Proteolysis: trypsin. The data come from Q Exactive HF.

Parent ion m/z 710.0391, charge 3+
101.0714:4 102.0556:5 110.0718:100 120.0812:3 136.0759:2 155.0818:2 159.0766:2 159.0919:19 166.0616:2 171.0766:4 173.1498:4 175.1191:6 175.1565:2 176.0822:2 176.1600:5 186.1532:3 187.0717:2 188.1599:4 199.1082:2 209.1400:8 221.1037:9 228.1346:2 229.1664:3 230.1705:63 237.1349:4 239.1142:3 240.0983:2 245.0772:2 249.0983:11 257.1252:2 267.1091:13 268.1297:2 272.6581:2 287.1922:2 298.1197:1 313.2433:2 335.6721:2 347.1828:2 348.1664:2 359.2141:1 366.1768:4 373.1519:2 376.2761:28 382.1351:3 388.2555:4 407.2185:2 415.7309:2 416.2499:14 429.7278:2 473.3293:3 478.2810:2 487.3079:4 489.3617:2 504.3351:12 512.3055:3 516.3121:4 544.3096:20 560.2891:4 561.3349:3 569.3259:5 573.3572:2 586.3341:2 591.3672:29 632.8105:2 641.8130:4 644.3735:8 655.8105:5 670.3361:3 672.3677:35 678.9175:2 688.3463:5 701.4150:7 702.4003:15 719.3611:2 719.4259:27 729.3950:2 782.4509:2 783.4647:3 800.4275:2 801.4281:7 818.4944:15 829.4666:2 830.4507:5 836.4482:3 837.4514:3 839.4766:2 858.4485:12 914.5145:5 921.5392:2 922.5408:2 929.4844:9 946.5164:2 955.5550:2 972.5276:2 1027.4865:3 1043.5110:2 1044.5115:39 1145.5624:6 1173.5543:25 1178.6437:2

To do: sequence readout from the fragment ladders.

Since the precursor at m/z 710.0391 has charge 3+, its neutral mass is 2127.095 Da.

y ions, from the C-terminus, starting at water plus a proton (19.018):
y1 376.2761: +357.2583 = K(+229.16)
y2 504.3351: +128.0590 = Q
y3 591.3672: +87.0321 = S
y4 719.4259: +128.0587 = Q
y5 818.4944: +99.0685 = V
y6 955.5550: +137.0606 = H
Whole peptide (MH+) minus the last y ion: 1172.55 = an unresolved gap

Start at 1.007 (a proton) and follow the b series from the N-terminus:
b1 416.2499: +415.2426 = W with the terminal +229.16
b2 544.3096: +128.0597 = Q
b3 672.3677: +128.0581 = Q
b4 858.4485: +186.0808 = W
b5 929.4844: +71.0359 = A
b6 1044.5115: +115.0271 = D
b7 1173.5543: +129.0428 = E

The matched sequence, (tmt)-WQQWADEHVQSQK(tmt), has a theoretical mass of 2127.090 Da.

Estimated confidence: almost certain, 99%
Assignments:
376.2761	y1+ +K(tmt)
504.3351	y2+ +Q
591.3672	y3+ +S
719.4259	y4+ +Q
818.4944	y5+ +V
955.5550	y6+ +H
478.2810	y6++
416.2499	b1+ +(tmt)-W
544.3096	b2+ +Q
672.3677	b3+ +Q
858.4485	b4+ +W
929.4844	b5+ +A
1044.5115	b6+ +D
1173.5543	b7+ +E
655.8105	b8++ +H
487.3079	y2-NH3+
573.3572	y3-H2O+
701.4150	y4-H2O+
702.4003	y4-NH3+
1027.4865	b6-NH3+
388.2555	a1+
516.3121	a2+
644.3735	a3+
830.4507	a4+
1145.5624	a7+
159.0766	int(AD-CO)
187.0717	int(AD)
209.1400	int(HV-CO)
228.1346	int(VQ)
237.1349	int(HV)
239.1142	int(EH-CO)
245.0772	int(DE)
249.0983	int(EH-H2O)
257.1252	int(QQ)
267.1091	int(EH)
348.1664	int(EHV-H2O)
366.1768	int(EHV)
373.1519	int(WAD)
382.1351	int(DEH)
101.0714	imm(Q)
102.0556	imm(E)
110.0718	imm(H)
159.0919	imm(W)
230.1705	tag ion